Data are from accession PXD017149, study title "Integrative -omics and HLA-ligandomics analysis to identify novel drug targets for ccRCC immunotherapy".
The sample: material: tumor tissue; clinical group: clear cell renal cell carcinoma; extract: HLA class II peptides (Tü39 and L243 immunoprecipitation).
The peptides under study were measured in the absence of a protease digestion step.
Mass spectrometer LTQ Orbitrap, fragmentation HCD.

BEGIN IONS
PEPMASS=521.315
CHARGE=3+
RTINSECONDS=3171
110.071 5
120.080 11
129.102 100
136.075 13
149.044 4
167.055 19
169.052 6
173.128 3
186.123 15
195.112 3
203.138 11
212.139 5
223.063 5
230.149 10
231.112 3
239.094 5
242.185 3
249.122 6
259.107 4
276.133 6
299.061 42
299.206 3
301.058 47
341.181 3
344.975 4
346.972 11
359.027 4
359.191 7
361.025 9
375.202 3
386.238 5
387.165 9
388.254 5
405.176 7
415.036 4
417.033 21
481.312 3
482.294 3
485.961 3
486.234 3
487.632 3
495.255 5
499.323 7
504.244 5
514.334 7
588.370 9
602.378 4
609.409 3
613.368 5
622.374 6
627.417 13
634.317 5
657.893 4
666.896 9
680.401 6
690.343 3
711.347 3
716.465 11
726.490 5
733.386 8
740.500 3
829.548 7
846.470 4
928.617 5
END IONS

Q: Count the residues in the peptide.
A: Its length is 14 residues.

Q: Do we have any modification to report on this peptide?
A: No modifications to list.

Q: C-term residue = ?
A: A, that is, alanine.

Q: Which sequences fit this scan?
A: TKEFQVLKSLGKLA (almost certain)

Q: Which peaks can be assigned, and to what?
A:
203.138 → y2
120.080 → imm. F
716.465 → y7
230.149 → b2
666.896 → y12++
588.370 → y6
387.165 → internal-EFQ-H2O
733.386 → b6
405.176 → internal-EFQ
829.548 → y8
359.191 → b3
680.401 → b12++
634.317 → b5
386.238 → internal-KSLG
504.244 → internal-EFQV
928.617 → y9
388.254 → y4
212.139 → b2-H2O
602.378 → y11++
657.893 → y12-H2O++
846.470 → b7
487.632 → y13+++
341.181 → b3-H2O
299.206 → internal-LGK
375.202 → internal-FQV